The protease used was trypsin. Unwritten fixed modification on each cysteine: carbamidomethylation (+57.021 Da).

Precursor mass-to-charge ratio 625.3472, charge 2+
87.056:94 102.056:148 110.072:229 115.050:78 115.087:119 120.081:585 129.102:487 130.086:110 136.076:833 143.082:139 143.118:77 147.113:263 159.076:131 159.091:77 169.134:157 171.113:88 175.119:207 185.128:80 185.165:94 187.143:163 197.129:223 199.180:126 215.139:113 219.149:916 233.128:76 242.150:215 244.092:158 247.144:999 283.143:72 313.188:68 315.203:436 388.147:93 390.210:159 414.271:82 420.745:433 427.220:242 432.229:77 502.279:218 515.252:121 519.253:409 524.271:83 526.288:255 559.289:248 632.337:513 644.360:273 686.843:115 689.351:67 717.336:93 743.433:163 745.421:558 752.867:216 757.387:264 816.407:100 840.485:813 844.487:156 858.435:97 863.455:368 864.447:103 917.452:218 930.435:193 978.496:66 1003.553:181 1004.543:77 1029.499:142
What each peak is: 102.056 [Imm-E]; 120.081 [Imm-F]; 129.102 [y1-H2O+]; 130.086 [y1-NH3+]; 136.076 [Imm-Y]; 147.113 [y1+]; 169.134 [PV-CO internal]; 197.129 [PV internal]; 219.149 [a2+]; 247.144 [b2+]; 315.203 [y3+]; 414.271 [y4+]; 420.745 [y8++]; 427.220 [PVTE internal]; 502.279 [y9++]; 526.288 [y5-NH3+]; 644.360 [y6+]; 743.433 [y7+]; 840.485 [y8+]; 1003.553 [y9+]
Candidate sequences:
1. VFYPVTEVPAK: 0.99
Elemental formula: C61H92N12O16
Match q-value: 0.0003
Precursor neutral mass: 1248.680 Da
Order not shown by the fragments: V1-F2, T6-E7, P9-A10